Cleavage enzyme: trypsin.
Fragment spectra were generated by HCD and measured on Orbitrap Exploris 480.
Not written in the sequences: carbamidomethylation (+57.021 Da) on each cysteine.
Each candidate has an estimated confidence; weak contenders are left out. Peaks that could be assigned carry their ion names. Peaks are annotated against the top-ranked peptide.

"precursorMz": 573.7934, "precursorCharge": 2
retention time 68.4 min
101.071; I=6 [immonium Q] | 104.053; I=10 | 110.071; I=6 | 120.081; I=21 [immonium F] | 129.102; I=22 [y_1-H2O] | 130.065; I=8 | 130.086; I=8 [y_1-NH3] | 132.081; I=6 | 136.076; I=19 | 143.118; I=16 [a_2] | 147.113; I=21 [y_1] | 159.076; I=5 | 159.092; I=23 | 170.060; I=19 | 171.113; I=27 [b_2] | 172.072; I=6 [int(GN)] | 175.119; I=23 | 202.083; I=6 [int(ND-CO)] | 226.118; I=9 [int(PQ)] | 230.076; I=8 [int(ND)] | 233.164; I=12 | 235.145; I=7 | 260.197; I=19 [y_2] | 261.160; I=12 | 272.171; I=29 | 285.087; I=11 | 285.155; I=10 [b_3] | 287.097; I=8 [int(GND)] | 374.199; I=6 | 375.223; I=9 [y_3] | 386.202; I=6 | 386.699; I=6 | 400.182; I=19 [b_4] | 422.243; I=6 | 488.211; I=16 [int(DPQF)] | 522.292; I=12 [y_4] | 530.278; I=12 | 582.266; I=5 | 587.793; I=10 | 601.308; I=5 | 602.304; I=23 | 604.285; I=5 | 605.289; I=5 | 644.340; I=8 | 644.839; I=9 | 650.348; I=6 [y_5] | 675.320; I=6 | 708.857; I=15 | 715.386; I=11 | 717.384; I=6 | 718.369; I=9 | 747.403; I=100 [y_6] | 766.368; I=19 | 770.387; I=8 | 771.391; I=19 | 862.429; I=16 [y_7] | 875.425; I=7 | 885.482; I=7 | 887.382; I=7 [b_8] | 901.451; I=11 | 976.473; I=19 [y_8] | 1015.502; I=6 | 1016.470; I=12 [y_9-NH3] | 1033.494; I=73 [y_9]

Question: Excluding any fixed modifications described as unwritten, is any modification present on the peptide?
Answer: None to report.

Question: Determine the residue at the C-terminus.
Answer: K, that is, lysine.

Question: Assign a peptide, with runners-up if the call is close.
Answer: IGNDPQFDLK 99%

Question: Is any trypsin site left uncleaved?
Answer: Zero.

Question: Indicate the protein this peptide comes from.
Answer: Flagellar protein FlgN (RL0739, Q1MLC0, Rhizobium johnstonii), residues 51 to 60 (other genes whose proteins hold it: 5).

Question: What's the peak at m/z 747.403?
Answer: m/z 747.403, ion y_6, the last 6 residues (PQFDLK), charge 1+.